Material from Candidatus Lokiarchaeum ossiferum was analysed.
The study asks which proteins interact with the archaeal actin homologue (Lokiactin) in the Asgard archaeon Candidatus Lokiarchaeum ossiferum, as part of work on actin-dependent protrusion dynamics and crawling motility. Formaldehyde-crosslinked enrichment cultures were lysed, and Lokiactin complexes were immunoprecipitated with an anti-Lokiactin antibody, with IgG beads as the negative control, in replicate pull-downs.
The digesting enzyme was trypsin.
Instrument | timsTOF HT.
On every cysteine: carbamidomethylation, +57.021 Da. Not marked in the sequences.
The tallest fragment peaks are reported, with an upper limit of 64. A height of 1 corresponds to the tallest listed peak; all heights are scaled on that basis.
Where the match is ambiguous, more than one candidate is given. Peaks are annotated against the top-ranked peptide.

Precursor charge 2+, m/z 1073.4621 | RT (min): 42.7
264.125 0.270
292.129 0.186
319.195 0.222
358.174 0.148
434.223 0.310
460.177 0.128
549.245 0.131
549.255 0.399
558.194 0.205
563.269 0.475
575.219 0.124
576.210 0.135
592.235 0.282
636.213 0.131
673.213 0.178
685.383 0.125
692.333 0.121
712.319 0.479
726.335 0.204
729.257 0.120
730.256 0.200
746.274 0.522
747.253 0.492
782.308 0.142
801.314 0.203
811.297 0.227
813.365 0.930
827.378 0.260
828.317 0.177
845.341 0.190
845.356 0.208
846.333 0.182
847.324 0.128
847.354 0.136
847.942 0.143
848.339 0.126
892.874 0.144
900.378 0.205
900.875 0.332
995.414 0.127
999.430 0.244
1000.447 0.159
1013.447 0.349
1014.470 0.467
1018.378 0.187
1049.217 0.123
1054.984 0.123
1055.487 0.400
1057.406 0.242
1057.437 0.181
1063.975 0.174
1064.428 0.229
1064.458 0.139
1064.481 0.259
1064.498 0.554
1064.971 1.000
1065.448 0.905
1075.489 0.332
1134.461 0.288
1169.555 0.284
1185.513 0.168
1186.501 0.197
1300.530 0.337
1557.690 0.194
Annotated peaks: -
Ranked matches: unassigned
Precursor neutral mass: 2144.910 Da